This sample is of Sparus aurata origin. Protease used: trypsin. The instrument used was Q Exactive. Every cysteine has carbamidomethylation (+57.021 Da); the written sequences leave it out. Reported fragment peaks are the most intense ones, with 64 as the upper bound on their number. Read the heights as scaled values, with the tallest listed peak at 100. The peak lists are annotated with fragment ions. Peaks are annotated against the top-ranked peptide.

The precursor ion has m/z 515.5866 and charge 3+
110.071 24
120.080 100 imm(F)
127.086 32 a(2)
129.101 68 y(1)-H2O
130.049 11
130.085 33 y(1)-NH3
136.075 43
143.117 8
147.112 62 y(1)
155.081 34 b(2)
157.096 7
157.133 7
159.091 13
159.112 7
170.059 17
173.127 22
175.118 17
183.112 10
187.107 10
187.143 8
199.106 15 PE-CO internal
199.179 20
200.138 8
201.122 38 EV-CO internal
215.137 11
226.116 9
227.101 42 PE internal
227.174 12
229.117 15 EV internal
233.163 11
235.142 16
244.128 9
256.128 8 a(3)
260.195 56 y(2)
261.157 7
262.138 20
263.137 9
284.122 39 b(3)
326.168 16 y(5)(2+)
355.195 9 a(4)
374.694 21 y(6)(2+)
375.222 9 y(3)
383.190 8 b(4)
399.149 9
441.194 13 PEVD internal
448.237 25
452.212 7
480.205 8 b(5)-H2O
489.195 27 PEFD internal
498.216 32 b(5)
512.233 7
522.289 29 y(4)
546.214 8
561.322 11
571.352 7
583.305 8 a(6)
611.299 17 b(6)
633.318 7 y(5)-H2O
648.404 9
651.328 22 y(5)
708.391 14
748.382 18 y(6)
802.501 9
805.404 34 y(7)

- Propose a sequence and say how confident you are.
  GPEVDIEGPEFDIK (99%)

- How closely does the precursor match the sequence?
  The m/z calculates to 515.5875, so the error is -1.7 ppm.

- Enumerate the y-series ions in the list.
  y1, y2, y3, y4, y5, y6 and y7.

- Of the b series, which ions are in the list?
  b2, b3, b4, b5 and b6.

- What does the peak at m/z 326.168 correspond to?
  At m/z 326.168: y(5)(2+), corresponding to the last 5 residues (EFDIK), charge 2+.